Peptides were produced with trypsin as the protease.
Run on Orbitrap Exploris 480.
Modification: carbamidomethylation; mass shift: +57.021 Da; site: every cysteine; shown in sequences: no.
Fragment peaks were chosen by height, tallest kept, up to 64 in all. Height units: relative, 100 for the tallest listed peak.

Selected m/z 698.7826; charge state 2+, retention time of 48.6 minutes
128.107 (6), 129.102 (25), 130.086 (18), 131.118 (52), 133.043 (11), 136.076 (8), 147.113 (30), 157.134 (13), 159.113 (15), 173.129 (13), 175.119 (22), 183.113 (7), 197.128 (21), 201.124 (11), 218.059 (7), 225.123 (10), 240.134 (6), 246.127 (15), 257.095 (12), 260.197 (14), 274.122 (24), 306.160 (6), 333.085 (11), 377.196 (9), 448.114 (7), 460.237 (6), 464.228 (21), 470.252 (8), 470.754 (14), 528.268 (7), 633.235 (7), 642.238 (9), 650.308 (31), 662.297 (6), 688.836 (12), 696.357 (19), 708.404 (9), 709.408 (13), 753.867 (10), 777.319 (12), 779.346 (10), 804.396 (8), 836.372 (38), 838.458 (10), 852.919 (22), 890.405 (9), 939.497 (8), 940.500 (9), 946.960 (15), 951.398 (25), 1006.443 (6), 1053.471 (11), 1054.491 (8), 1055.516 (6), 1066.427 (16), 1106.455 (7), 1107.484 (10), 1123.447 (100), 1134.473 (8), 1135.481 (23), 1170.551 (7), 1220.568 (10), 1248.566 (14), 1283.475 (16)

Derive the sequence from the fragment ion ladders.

At charge 2+, a precursor m/z of 698.7826 gives a neutral mass of 1395.551 Da.

Start at 19.018 (water plus a proton) and follow the y series from the C-terminus:
y1 175.119: +156.101 = R
y2 306.160: +131.041 = M
y3 377.196: +71.036 = A
y4 464.228: +87.032 = S
y5 650.308: +186.080 = W
y6 779.346: +129.038 = E
y7 836.372: +57.026 = G
y8 951.398: +115.026 = D
y9 1066.427: +115.029 = D
y10 1123.447: +57.020 = G
y11 1283.475: +160.028 = C(+57.02)
Going from the last y ion to the whole peptide (MH+): 113.08 = L/I

matched_peptide = LCGDDGEWSAMR; calculated_mass = 1395.555 Da. The steps do not tell L from I, so the letters chosen there are not shown by the ladders.

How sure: very strong
Ion assignments: {"immonium C(cam)": 133.043, "y1": 175.119, "a2": 246.127, "b2": 274.122, "y2": 306.160, "CGD internal": 333.085, "y3": 377.196, "CGDD internal": 448.114, "y4": 464.228, "y11-H2O++": 633.235, "y11++": 642.238, "y5": 650.308, "y6": 779.346, "y7": 836.372, "y8": 951.398, "y9": 1066.427, "y10": 1123.447, "y11": 1283.475}